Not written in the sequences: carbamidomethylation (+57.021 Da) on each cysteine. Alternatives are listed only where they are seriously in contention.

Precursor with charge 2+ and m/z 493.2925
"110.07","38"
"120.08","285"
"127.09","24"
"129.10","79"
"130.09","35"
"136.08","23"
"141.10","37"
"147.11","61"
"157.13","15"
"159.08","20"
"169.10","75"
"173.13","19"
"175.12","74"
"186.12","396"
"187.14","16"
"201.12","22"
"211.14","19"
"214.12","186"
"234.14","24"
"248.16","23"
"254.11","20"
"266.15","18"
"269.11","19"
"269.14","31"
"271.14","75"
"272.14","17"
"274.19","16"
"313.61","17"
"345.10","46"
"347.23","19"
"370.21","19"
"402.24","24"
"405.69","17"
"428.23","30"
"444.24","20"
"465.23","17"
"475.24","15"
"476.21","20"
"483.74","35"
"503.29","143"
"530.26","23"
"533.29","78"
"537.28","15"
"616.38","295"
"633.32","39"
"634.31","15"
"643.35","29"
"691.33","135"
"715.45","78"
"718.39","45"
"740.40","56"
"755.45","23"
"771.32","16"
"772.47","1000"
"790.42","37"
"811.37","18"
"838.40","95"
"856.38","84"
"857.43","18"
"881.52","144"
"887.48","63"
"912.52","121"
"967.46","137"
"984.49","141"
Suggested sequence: NVGVITLNR
Probability correct: 99%
Chemical formula: C42H76N14O13
Calculated monoisotopic mass: 984.5716 Da
Precursor mass error: -1.2 ppm
Intensity explained: 49%
Measured neutral mass: 984.570 Da
Residues whose order the peaks leave open: N1-V2, L7-N8
Explained peaks: 175.12 = y1, 186.12 = a2, 214.12 = b2, 254.11 = b3-17, 271.14 = b3, 272.14 = y2-17, 370.21 = b4, 402.24 = y3, 503.29 = y4, 616.38 = y5, 715.45 = y6, 755.45 = y7-17, 772.47 = y7

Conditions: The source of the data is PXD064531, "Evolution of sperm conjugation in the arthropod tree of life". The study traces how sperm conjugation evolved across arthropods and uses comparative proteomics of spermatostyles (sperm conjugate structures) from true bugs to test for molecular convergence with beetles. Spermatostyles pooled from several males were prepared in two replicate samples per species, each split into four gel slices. Experimental condition: organism: Cuerna striata; material: spermatostyles (pooled from several males); extract: SDS-PAGE gel slice, in-gel tryptic digest; fraction: gel slice 3. The digestion used trypsin. Source instrument: Orbitrap Fusion Lumos.